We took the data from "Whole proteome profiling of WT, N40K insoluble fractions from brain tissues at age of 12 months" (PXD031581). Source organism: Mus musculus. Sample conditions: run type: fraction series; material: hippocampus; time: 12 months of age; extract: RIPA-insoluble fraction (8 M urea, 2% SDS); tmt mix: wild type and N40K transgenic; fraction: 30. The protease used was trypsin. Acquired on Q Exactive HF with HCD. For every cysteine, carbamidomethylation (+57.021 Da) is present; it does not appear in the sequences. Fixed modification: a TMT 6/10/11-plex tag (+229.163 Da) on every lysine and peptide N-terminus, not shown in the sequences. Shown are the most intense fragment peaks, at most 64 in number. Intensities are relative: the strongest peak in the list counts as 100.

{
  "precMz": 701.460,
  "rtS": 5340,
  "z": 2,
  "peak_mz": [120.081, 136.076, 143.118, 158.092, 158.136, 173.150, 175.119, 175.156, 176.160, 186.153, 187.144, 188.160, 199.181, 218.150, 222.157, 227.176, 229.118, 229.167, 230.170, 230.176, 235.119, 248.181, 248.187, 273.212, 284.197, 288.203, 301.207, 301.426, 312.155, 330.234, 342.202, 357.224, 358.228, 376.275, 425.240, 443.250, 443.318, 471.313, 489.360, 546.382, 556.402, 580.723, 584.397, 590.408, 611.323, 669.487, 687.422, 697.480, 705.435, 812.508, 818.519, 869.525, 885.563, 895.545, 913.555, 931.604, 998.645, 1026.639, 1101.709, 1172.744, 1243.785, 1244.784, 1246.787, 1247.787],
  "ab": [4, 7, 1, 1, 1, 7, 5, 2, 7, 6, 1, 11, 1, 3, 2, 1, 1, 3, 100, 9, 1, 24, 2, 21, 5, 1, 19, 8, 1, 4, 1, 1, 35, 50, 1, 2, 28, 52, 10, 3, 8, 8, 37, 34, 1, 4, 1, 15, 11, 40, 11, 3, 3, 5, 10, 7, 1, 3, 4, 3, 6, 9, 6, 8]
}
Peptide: AGLLLDTIK
Probability correct: 0.99
Lower-ranked matches: none
Formula: C59[13C]8H118N12[15N]2O17 | Share of listed intensity explained: 77% | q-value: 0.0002 | Taxon: Mus musculus | Precursor neutral mass: 1400.905 Da | Order not fixed by the main ion series: none
Assigned peaks: 230.170: tag ion | 471.313: b3 | 376.275: y1 | 812.508: b6 | 584.397: b4 | 358.228: b2 | 590.408: y3 | 443.318: a3 | 273.212: a1 | 301.207: b1 | 697.480: b5 | 818.519: y5 | 705.435: y4 | 489.360: y2 | 913.555: b7 | 556.402: a4 | 931.604: y6 | 284.197: internal-GLL | 895.545: b7-H2O | 330.234: a2 | 1101.709: y8 | 669.487: a5 | 885.563: a7 | 1026.639: b8 | 443.250: internal-LLDT | 199.181: internal-LL-CO | 229.118: internal-LD | 998.645: a8 | 342.202: internal-LLD | 687.422: y4-H2O | 227.176: internal-LL